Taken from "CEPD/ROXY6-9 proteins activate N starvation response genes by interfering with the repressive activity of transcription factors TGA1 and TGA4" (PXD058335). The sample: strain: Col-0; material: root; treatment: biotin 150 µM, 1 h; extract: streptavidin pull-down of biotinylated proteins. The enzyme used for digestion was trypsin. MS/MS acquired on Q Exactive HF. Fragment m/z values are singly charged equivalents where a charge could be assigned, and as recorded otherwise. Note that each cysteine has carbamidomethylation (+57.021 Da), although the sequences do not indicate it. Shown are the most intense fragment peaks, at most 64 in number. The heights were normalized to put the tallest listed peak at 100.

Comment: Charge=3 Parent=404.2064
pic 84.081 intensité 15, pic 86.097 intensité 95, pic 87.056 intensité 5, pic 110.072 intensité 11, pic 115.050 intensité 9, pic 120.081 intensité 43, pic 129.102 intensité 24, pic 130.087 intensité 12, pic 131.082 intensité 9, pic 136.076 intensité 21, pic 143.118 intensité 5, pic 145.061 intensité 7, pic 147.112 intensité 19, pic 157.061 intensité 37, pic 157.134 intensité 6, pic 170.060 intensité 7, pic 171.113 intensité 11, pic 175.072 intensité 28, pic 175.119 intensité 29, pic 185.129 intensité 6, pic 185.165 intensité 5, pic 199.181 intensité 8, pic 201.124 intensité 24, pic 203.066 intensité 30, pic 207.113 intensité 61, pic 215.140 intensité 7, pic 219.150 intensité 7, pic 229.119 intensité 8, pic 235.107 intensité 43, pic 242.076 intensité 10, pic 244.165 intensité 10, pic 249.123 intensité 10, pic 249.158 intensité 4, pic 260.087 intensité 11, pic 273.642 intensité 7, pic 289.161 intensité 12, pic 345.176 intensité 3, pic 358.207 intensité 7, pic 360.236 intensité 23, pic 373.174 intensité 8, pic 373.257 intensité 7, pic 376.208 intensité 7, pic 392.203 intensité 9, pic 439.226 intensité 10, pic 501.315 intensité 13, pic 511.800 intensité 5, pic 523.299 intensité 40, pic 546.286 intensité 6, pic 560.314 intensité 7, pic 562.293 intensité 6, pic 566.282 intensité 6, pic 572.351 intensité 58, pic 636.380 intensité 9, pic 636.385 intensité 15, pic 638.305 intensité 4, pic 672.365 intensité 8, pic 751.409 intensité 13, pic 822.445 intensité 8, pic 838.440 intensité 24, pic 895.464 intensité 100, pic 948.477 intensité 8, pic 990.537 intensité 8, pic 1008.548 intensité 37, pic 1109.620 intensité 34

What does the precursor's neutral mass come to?
Using (m/z − 1.00728) × 3, the mass is 1209.597 Da.

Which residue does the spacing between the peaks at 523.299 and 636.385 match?
The gap equals 113.086 and corresponds to leucine or isoleucine (L/I), which has a residue mass of 113.084.

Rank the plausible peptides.
#1 SDLGSDLYGKR: secure, 99%

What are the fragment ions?
84.081 = K-NH3 immonium | 86.097 = L/I immonium | 136.076 = Y immonium | 143.118 = internal LG-CO | 145.061 = internal GS | 171.113 = internal LG | 175.072 = a2 | 175.119 = y1 | 201.124 = internal DL-CO | 203.066 = b2 | 229.119 = internal DL | 242.076 = internal GSD-H2O | 260.087 = internal GSD | 345.176 = a4 | 360.236 = y3 | 373.174 = b4 | 376.208 = y6++ | 439.226 = y8-H2O++ | 523.299 = y4 | 562.293 = y10++ | 636.385 = y5 | 751.409 = y6 | 838.440 = y7 | 895.464 = y8 | 990.537 = y9-H2O | 1008.548 = y9

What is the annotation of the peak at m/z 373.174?
The ion at m/z 373.174 is b4, corresponding to the first 4 residues (SDLG), charge 1+.

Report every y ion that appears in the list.
y1, y3, y4, y5, y6, y7, y8, y9 and y10.